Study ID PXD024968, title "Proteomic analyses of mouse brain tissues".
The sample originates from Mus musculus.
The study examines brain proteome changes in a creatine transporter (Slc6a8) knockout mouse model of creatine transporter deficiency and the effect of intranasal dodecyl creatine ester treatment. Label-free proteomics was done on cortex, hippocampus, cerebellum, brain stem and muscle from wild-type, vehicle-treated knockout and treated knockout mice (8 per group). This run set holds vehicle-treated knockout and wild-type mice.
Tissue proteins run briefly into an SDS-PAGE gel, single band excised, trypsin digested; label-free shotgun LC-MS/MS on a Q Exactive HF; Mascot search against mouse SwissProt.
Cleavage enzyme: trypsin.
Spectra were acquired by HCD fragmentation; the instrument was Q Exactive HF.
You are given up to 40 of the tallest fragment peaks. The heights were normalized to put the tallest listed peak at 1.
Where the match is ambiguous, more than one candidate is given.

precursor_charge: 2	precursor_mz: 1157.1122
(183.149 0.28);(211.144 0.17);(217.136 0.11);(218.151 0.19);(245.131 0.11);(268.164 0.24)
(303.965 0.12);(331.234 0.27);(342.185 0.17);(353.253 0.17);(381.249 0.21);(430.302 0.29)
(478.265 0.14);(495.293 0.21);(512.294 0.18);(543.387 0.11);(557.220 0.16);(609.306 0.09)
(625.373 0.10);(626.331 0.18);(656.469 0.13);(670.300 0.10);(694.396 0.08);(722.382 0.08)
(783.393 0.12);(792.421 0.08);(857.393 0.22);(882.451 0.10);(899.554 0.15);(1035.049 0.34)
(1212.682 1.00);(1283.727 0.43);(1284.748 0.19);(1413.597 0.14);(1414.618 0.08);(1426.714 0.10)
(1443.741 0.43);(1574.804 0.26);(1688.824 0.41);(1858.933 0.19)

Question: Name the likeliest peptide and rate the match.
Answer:
1) MLPIGLNMC(cam)APTDQDLIVLAK: 0.90

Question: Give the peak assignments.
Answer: 183.149 LP-CO internal | 211.144 LP internal | 217.136 a2 | 218.151 y2 | 245.131 b2 | 268.164 PIG internal | 331.234 y3 | 342.185 b3 | 381.249 LPIG internal | 430.302 y4 | 495.293 PIGLN internal | 512.294 b5 | 543.387 y5 | 557.220 PTDQD internal | 625.373 b6 | 626.331 PIGLNM internal | 656.469 y6 | 670.300 PTDQDL internal | 722.382 y13(2+) | 899.554 y8 | 1035.049 y19(2+) | 1212.682 y11 | 1283.727 y12 | 1426.714 y13-NH3 | 1443.741 y13 | 1574.804 y14 | 1688.824 y15 | 1858.933 y17